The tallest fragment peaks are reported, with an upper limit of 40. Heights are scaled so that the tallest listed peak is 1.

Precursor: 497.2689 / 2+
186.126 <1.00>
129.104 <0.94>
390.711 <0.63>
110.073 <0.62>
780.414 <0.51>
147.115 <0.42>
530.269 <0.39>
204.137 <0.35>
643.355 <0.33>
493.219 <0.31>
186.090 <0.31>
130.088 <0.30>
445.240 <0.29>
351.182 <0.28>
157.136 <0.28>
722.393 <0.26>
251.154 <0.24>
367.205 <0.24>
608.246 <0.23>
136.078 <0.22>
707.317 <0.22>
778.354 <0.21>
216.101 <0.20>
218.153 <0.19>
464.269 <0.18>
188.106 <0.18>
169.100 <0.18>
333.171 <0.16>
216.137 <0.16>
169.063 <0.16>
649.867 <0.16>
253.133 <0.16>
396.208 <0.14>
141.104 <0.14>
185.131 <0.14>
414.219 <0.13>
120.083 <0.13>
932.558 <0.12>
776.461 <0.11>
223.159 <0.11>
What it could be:
* NVHLYYGK (firm)
Molecular formula: C47H68N12O12
Monoisotopic mass: 992.5080 Da
Precursor mass error: +15.4 ppm
Bonds covered: 6 of 7
Protein match: Phosphate ABC transporter ATP-binding protein (pstB, A0A2R7ZY39)
Protein positions: 12-19
Residues whose order the peaks leave open: N1-V2
Fragment assignments: 186.126 = a2, 129.104 = y1-H2O, 390.711 = y6^2, 110.073 = immonium H, 780.414 = y6, 147.115 = y1, 530.269 = y4, 204.137 = y2, 643.355 = y5, 130.088 = y1-NH3, 351.182 = b3, 251.154 = internal HL, 367.205 = y3, 136.078 = immonium Y, 464.269 = b4, 333.171 = b3-H2O, 414.219 = internal HLY, 223.159 = internal HL-CO

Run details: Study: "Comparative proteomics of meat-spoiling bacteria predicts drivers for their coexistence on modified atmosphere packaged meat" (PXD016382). Experimental condition: material: bacterial cells; medium: meat simulation medium; time: exponential growth phase. For digestion, trypsin was used. Instrument and fragmentation method: Q Exactive HF-X, HCD.